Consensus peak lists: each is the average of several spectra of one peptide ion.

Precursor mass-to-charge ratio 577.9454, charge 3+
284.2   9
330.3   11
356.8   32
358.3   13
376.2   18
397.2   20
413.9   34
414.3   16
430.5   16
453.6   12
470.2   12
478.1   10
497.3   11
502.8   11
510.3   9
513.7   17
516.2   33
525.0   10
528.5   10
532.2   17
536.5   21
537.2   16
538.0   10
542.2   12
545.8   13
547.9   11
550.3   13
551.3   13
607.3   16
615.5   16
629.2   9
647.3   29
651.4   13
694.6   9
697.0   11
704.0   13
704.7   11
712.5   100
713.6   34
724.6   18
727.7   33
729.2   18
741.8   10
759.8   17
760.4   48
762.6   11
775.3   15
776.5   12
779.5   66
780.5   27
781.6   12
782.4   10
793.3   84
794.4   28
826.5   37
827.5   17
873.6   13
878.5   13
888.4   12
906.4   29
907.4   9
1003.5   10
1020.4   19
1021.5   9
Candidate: M(ox)QSDEGEINPVDILR
Match confidence: almost certain
Calculated monoisotopic mass: 1730.8145 Da | Intensity explained: 49% | Cleavages seen: 8 of 14 | From protein: Endoribonuclease YicC (yicC, P23839) | Residues: 97-111 | Protein's organism: Escherichia coli
Labelled peaks:
516.2 y4+
615.5 y5+
712.5 y6+
356.8 y6++
826.5 y7+
413.9 y7++
478.1 b4+
607.3 b5+
793.3 b7+
397.2 b7++
906.4 b8+
1020.4 b9+
779.5 b14++
775.3 b7-H2O+
888.4 b8-H2O+
713.6 y6+ M+1
794.4 b7+ M+1
827.5 y7+ M+1
907.4 b8+ M+1
1021.5 b9+ M+1

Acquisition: Derived from Escherichia coli. Precursor fragmentation: CID. Expect fragment mass errors of up to 0.5 m/z.